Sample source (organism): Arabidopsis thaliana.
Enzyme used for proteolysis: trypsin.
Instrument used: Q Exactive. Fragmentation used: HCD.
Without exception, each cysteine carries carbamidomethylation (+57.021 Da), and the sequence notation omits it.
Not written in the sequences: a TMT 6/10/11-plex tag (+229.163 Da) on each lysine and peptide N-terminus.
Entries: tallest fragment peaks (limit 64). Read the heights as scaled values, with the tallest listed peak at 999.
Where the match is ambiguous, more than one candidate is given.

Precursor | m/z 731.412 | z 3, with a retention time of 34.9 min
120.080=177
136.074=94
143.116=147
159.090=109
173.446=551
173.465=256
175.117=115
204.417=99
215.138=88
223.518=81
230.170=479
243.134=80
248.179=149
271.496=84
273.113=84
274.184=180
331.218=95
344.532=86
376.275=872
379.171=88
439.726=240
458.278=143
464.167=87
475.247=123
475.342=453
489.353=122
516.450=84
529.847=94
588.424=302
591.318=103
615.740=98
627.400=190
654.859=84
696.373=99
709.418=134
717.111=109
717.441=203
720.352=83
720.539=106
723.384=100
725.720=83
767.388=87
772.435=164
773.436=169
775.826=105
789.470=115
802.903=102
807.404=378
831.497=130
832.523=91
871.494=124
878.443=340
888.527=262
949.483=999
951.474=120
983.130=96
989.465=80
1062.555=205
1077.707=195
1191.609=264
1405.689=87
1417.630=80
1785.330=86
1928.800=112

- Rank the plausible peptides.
  - EVFSDAAIELGNELVK (99%)

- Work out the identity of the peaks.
  376.275 [y1] | 475.342 [y2] | 588.424 [y3] | 888.527 [y6] | 458.278 [b2] | 807.404 [b5] | 878.443 [b6] | 949.483 [b7] | 1062.555 [b8] | 1191.609 [b9] | 871.494 [y6-NH3] | 331.218 [a1] | 215.138 [int. IE-CO] | 243.134 [int. IE] | 120.080 [F immonium] | 230.170 [cleaved tag]

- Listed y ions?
  y1, y2, y3 and y6.

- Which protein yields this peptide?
  Cytokinin riboside 5'-monophosphate phosphoribohydrolase LOG8 (LOG8, Q84MC2), residues 24 to 39 (shared; other genes: 2).